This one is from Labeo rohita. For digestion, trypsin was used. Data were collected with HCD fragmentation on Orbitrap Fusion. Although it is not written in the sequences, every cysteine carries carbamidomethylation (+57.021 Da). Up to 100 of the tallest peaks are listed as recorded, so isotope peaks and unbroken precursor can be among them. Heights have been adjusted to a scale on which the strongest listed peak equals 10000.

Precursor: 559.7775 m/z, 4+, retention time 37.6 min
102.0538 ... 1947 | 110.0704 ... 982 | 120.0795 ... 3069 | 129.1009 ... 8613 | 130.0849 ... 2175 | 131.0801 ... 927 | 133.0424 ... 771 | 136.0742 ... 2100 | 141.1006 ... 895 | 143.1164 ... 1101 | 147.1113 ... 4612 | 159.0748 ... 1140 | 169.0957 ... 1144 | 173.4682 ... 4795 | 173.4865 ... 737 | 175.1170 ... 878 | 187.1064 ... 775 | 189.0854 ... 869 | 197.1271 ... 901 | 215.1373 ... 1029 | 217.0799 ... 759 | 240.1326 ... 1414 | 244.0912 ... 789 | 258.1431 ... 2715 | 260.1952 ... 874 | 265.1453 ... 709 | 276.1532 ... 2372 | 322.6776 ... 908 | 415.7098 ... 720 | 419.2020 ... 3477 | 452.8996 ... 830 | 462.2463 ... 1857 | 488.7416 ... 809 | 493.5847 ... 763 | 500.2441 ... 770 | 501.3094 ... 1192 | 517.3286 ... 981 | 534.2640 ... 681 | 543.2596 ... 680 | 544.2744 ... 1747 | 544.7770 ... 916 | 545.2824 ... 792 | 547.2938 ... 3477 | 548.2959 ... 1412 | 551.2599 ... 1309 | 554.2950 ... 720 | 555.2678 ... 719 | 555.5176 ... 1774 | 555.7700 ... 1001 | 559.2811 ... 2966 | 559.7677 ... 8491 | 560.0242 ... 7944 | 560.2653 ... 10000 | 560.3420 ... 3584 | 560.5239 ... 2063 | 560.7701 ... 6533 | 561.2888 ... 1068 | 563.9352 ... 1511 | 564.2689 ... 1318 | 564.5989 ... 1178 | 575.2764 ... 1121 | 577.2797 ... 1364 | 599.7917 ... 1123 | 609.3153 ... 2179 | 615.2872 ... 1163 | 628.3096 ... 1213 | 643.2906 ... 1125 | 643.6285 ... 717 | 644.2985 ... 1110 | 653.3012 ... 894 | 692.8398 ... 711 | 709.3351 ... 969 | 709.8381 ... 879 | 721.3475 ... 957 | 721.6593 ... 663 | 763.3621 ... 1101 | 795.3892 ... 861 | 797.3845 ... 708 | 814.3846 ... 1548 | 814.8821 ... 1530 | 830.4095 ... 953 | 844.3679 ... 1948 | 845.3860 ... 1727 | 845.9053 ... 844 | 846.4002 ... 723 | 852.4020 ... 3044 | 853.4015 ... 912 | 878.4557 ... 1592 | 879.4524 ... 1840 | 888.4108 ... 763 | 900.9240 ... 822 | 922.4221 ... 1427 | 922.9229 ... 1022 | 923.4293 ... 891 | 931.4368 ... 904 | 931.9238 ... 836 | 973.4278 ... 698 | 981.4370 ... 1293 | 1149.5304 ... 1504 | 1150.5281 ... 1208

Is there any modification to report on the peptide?
None to report.

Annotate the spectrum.
immonium E 102.0538, immonium F 120.0795, y1-H2O 129.1009, y1-NH3 130.0849, PA-CO internal 141.1006, y1 147.1113, PA internal 169.0957, SV internal 187.1064, EGG internal 244.0912, y2-H2O 258.1431, b4-H2O++ 265.1453, y2 276.1532, b5++ 322.6776, b7++ 415.7098, b3 419.2020, y4 462.2463, b14+++ 500.2441, b15+++ 543.2596, b9++ 544.2744, b9++ isotope 544.7770, b9++ 2nd isotope 545.2824, b4 547.2938, b4 isotope 548.2959, parent-H2O++++ 555.2678, parent-NH3++++ 555.5176, parent-NH3++++ isotope 555.7700, y16+++ 563.9352, y16+++ isotope 564.2689, y16+++ 2nd isotope 564.5989, y11++ 575.2764, y5 609.3153, b11++ 628.3096, b12++ 692.8398, b13++ 721.3475, y7 795.3892, b15++ 814.3846, b15++ isotope 814.8821, b7 830.4095, y16++ 845.3860, y8 852.4020, y8 isotope 853.4015, y17-NH3++ 900.9240, b17-H2O++ 922.4221, b17-H2O++ isotope 922.9229, b17-H2O++ 2nd isotope 923.4293, b17++ 931.4368, y9 981.4370, y11 1149.5304, y11 isotope 1150.5281

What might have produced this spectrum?
RFDKPADEKPAEGGEFSVEK, 99%